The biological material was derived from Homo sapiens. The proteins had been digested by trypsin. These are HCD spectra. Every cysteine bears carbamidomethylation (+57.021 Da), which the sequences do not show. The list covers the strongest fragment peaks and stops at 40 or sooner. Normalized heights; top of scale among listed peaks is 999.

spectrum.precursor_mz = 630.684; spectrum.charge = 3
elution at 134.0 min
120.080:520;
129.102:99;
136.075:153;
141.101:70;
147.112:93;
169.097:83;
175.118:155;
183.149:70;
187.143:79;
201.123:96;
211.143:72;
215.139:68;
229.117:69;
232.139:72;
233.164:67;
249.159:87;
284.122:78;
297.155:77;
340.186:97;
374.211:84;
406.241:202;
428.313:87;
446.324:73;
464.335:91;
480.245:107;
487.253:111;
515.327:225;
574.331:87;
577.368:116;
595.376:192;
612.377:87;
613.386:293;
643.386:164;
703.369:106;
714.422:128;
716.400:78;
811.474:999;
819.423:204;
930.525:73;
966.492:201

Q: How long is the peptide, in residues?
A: The peptide has 18 residues.

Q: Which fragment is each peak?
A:
mz,ion
175.118,y1 +R
232.139,y2 +G
515.327,y5 +GLL
643.386,y6 +Q
714.422,y7 +A
811.474,y8 +P
406.241,y8 2+
284.122,b3 +GPE
480.245,b5 +PV
819.423,b8 +PLE
966.492,b9 +F
141.101,internal-PA-CO
169.097,internal-PA
183.149,internal-PL-CO
211.143,internal-PL
297.155,internal-PAQ
340.186,internal-PLE
487.253,internal-PLEF
120.080,imm. F

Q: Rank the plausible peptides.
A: GPEPVPLEFIPAQGLLGR 99%

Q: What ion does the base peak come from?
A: The ion y8 accounts for m/z 811.474: the last 8 residues (PAQGLLGR), charge 1+.

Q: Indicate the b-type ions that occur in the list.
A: b3, b5, b8 and b9.